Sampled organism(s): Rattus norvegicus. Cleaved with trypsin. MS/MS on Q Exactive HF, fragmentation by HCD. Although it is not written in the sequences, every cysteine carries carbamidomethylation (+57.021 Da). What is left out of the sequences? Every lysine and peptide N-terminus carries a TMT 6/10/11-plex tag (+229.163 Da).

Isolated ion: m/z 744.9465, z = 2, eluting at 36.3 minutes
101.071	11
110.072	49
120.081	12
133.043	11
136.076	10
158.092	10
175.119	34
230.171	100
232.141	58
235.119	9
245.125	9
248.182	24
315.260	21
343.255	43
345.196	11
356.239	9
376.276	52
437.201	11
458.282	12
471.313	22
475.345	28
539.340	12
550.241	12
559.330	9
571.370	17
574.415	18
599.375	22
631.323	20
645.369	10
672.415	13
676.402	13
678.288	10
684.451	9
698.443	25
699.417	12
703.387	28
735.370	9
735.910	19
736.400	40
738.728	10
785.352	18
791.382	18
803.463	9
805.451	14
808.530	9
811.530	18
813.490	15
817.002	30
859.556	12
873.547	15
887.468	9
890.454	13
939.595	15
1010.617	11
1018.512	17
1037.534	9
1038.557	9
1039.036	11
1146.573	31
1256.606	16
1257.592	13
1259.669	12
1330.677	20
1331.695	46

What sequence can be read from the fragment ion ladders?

Converting the precursor at m/z 744.9465 (2+) to neutral mass gives 1487.878 Da.

y ions read from the C-terminal end; the starting point is water plus a proton (19.018):
y1 376.276: +357.258 = K(+229.16)
y2 539.340: +163.064 = Y
y3 676.402: +137.062 = H
y4 805.451: +129.049 = E
Gap from the last y ion to MH+: 683.43 = an unresolved gap

Reading the b ions from the N-terminus, with a proton (1.007) as the start:
b1 345.196: +344.189 = D with the terminal +229.16
b2 458.282: +113.086 = L/I
b3 571.370: +113.088 = L/I
b4 684.451: +113.081 = L/I
b5 813.490: +129.039 = E
From the final b ion to the full peptide (MH+, water subtracted): 657.39 = an unresolved gap

Matched peptide: DILIEHYK. Calculated mass: 1487.875 Da. Telling L from I takes more than these masses.

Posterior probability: 99%
Identified fragments: 110.072 -> immonium H, 136.076 -> immonium Y, 230.171 -> tag ion, 345.196 -> b1, 376.276 -> y1, 458.282 -> b2, 539.340 -> y2, 571.370 -> b3, 676.402 -> y3, 684.451 -> b4, 805.451 -> y4, 813.490 -> b5
Likely co-fragmented peptide: EISIMQQCDSPHVVK [z=3] - 475.345 -> y2, 559.330 -> b3, 574.415 -> y3, 672.415 -> b4, 808.530 -> y5